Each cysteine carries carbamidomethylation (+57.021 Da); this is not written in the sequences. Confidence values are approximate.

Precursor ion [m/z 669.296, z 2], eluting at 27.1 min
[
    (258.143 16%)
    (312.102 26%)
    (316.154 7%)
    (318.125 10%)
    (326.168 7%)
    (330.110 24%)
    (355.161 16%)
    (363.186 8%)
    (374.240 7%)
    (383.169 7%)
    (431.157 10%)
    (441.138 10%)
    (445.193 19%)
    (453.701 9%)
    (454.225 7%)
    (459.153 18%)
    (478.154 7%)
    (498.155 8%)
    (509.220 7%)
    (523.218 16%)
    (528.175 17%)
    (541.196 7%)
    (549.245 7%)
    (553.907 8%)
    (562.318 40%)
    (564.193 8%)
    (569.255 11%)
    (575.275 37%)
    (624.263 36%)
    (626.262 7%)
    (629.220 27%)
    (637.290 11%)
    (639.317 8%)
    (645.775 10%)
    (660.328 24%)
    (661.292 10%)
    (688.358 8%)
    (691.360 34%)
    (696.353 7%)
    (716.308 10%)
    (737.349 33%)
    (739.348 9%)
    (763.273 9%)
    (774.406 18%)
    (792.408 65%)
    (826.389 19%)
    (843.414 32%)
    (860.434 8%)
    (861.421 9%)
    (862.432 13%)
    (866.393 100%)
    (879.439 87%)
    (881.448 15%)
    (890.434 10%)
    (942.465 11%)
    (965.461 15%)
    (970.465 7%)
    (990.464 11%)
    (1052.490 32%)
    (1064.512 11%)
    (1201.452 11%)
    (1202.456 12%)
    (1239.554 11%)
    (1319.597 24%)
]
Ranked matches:
1. (-17.03)-QSMESTESTVQK (99%)
Modified residues: cyclisation to pyroglutamate on the N-terminus | Chemical formula: C53H88N14O24S | Calculated mass: 1336.5817 Da | Share of listed intensity explained: 35% | Bond coverage: 6 of 11 | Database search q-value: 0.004 | Observed mass: 1336.577 Da | Residues the ladder does not order: Q1-M3, S8-T9, V10-K12
Peak annotations:
[
    (258.143 16%) y2-NH3
    (312.102 26%) b3-H2O
    (316.154 7%) ?
    (318.125 10%) ?
    (326.168 7%) ?
    (330.110 24%) b3
    (355.161 16%) ?
    (363.186 8%) ?
    (374.240 7%) y3
    (383.169 7%) ?
    (431.157 10%) a4
    (441.138 10%) b4-H2O
    (445.193 19%) ?
    (453.701 9%) ?
    (454.225 7%) ?
    (459.153 18%) b4
    (478.154 7%) ?
    (498.155 8%) ?
    (509.220 7%) ?
    (523.218 16%) ?
    (528.175 17%) b5-H2O
    (541.196 7%) ?
    (549.245 7%) ?
    (553.907 8%) ?
    (562.318 40%) y5
    (564.193 8%) ?
    (569.255 11%) ?
    (575.275 37%) ?
    (624.263 36%) ?
    (626.262 7%) ?
    (629.220 27%) b6-H2O
    (637.290 11%) ?
    (639.317 8%) ?
    (645.775 10%) ?
    (660.328 24%) ?
    (661.292 10%) ?
    (688.358 8%) ?
    (691.360 34%) y6
    (696.353 7%) ?
    (716.308 10%) ?
    (737.349 33%) ?
    (739.348 9%) ?
    (763.273 9%) ?
    (774.406 18%) ?
    (792.408 65%) y7
    (826.389 19%) ?
    (843.414 32%) ?
    (860.434 8%) ?
    (861.421 9%) y8-H2O
    (862.432 13%) ?
    (866.393 100%) ?
    (879.439 87%) y8
    (881.448 15%) ?
    (890.434 10%) ?
    (942.465 11%) ?
    (965.461 15%) ?
    (970.465 7%) ?
    (990.464 11%) y9-H2O
    (1052.490 32%) ?
    (1064.512 11%) ?
    (1201.452 11%) ?
    (1202.456 12%) ?
    (1239.554 11%) ?
    (1319.597 24%) ?
]

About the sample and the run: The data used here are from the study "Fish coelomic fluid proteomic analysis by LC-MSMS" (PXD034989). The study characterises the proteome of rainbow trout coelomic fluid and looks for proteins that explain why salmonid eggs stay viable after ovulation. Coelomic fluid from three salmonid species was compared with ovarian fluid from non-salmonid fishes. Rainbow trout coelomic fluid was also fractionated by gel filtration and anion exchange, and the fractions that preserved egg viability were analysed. The enzyme used for digestion was trypsin. Mass spectrometer used: timsTOF Pro.